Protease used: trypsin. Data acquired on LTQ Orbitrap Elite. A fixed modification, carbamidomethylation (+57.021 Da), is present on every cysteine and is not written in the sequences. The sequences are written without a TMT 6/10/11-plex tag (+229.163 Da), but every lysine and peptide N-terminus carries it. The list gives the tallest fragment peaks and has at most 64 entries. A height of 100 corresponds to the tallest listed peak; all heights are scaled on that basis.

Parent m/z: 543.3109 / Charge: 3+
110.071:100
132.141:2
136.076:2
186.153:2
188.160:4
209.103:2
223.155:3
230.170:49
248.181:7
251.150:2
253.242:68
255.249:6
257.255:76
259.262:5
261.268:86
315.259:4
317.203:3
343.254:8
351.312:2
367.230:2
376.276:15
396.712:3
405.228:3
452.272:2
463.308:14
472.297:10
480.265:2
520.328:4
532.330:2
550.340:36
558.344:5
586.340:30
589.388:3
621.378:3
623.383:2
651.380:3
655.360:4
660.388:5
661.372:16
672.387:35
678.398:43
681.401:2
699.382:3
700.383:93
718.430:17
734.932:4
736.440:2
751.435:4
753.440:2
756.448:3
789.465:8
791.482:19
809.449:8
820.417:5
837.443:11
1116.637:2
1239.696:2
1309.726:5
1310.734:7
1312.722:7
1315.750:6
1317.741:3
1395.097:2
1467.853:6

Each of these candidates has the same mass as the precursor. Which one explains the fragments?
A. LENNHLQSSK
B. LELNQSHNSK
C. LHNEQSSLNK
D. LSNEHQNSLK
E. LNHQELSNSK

Final answer: A, LENNHLQSSK. Matched fragment ions of the b and y series: 10 for A, 4 for B, 2 for C, 2 for D and 3 for E.

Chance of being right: 99%
Explained peaks: 110.071: Imm-H | 223.155: y2-H2O 2+ | 230.170: cleaved tag | 251.150: internal HL | 315.259: a1 | 343.254: b1 | 376.276: y1 | 463.308: y2 | 472.297: b2 | 532.330: y3-H2O | 550.340: y3 | 558.344: a3 | 586.340: b3 | 660.388: y4-H2O | 661.372: y4-NH3 | 672.387: a4 | 678.398: y4 | 700.383: b4 | 791.482: y5 | 809.449: a5 | 820.417: b5-NH3 | 837.443: b5